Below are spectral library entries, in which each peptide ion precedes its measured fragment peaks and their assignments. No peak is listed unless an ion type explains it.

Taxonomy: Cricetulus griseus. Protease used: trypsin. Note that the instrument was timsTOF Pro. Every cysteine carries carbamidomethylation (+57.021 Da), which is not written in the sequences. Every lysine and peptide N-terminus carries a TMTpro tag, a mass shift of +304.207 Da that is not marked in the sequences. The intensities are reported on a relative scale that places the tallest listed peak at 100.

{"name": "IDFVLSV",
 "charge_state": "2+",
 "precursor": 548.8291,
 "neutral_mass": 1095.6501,
 "mz": [118.087,120.081,205.121,390.300,418.303,533.324,652.407,680.390,751.467,779.461,892.552],
 "RelativeIntensity": [11,49,2,3,9,100,21,86,10,18,1],
 "ann": ["y1","imm(F)","y2","a1","b1","b2","a3","b3","a4","b4","b5"]}
Match probability: 0.98